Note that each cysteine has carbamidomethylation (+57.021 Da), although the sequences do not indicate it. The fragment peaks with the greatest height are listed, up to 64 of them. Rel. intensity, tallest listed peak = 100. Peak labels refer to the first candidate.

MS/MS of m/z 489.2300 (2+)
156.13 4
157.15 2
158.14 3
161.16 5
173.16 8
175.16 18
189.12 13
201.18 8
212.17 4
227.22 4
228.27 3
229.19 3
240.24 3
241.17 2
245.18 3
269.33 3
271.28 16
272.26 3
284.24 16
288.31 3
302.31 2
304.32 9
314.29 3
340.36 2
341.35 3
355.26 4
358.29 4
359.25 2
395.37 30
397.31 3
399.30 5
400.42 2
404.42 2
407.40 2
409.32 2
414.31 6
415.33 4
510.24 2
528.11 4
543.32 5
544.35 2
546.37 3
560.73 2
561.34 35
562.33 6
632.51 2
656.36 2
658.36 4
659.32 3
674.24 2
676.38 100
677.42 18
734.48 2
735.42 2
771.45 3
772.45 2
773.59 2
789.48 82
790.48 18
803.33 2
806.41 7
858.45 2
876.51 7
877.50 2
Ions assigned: 175.16 = y1 +R, 304.32 = y2 +E, 561.34 = y4 +EQ, 676.38 = y5 +D, 789.48 = y6 +L, 395.37 = y6²⁺, 876.51 = y7 +S, 189.12 = b2 +TS, 546.37 = b5 +LDE, 803.33 = b7 +QE, 158.14 = y1-NH3, 414.31 = y3-H2O, 543.32 = y4-H2O, 658.36 = y5-H2O, 771.45 = y6-H2O, 858.45 = y7-H2O, 284.24 = b3-H2O, 399.30 = b4-H2O, 656.36 = b6-H2O, 161.16 = a2, 562.33 = y4 isotope, 677.42 = y5 isotope, 790.48 = y6 isotope, 877.50 = y7 isotope
First choice: TSLDEQER (confidence 0.99)
PTMs: none; Precursor mass error: -0.7 ppm; Explained intensity: 74%; Bond coverage: 7 of 7; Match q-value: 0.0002; Source protein: Chromosome partition protein Smc (B9G79_17490, A0A1Z3NCN8)

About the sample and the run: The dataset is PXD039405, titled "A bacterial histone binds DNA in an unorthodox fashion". Sample conditions: organism: Bdellovibrio bacteriovorus; material: cells; extract: sucrose gradient top fraction (soluble cytosolic proteins); method: LTQ Orbitrap Velos, CID, 120 min stepped gradient. Enzyme: trypsin. Spectra were acquired by CID fragmentation. Fragment m/z values are accurate only to about 0.5.